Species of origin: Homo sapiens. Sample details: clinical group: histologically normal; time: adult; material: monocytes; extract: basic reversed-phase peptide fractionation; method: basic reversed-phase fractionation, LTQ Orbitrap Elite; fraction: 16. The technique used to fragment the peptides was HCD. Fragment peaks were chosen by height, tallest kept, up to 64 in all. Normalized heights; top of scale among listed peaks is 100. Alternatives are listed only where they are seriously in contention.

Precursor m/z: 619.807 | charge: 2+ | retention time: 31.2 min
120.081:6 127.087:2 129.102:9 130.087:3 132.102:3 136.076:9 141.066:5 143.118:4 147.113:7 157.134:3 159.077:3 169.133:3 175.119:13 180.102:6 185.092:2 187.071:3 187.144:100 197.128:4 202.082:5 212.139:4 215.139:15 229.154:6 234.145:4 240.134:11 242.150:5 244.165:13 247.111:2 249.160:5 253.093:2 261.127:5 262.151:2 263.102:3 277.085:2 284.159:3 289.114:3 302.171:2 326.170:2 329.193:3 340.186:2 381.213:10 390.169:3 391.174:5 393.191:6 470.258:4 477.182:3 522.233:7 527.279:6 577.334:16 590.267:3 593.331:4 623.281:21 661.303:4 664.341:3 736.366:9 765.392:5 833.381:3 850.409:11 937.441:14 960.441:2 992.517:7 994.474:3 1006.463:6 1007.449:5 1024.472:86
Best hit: TISSNLTEMSR - 0.99
Intensity explained: 60%
Backbone bonds with an ion: 9 of 10
Precursor neutral mass: 1237.599 Da
Residues whose order the peaks leave open: T1-I2
What each peak is:
a2	187.144
y9	1024.472
y5	623.281
b2	215.139
y8	937.441
y1	175.119
y7	850.409
y6	736.366
y4	522.233
y9-H2O	1006.463
y3	393.191
y9-NH3	1007.449
int. SN	202.082
b2-H2O	197.128
int. SSN	289.114
b3-H2O	284.159
y7-NH3	833.381
b3	302.171
y2	262.151
b9-NH3	960.441